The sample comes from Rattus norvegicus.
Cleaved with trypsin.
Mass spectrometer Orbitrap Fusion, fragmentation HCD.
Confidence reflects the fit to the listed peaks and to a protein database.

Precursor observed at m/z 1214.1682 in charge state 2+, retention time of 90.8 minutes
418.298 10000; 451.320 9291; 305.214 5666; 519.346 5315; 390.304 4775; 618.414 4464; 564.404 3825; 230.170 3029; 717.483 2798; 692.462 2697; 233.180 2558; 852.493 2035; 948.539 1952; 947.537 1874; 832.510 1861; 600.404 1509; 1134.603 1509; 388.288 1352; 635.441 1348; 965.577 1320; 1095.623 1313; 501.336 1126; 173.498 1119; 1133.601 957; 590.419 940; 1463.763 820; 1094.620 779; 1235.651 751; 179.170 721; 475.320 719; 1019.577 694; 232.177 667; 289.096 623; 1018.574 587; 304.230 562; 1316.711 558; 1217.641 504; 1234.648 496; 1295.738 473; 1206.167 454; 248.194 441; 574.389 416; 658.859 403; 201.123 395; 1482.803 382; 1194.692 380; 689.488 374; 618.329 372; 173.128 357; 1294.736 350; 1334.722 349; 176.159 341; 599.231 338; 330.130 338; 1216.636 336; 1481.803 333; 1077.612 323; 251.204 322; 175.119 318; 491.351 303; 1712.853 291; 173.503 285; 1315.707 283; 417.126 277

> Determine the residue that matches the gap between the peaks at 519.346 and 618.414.
The difference is 99.068, which corresponds to valine (V), residue mass 99.068.

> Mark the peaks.
b1 at 418.298 | y1 at 451.320 | whole tag at 305.214 | b2 at 519.346 | a1 at 390.304 | b3 at 618.414 | y2 at 564.404 | b4 at 717.483 | y4 at 692.462 | y5 at 852.493 | b6 iso1 at 948.539 | b6 at 947.537 | b5 at 832.510 | b3-H2O at 600.404 | y3 at 635.441 | y6 at 965.577 | b2-H2O at 501.336 | b8 at 1133.601 | a3 at 590.419 | y11-NH3 at 1463.763 | y7 at 1094.620 | b9 iso1 at 1235.651 | b7 iso1 at 1019.577 | C[Carbamidomethyl]GA internal at 289.096 | b7 at 1018.574 | b9-H2O iso1 at 1217.641 | b9 at 1234.648 | y9 iso1 at 1295.738 | TV internal at 201.123 | a4 at 689.488 | TV-CO internal at 173.128 | y9 at 1294.736 | VDD internal at 330.130 | b9-H2O at 1216.636 | a2 at 491.351 | b10-H2O at 1315.707 | DDAD internal at 417.126

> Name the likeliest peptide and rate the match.
[TMTpro]-ITVVDDADTVELC[Carbamidomethyl]GALK[TMTpro]
Estimated confidence: secure

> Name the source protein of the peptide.
Glycerol-3-phosphate dehydrogenase [NAD(+)] (Gpd1l, D3ZAP9), residues 190 to 206.

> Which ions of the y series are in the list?
y1, y2, y3, y4, y5, y6, y7 and y9.

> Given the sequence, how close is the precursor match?
Referenced to the computed m/z of 1214.1685, the error is -0.2 ppm.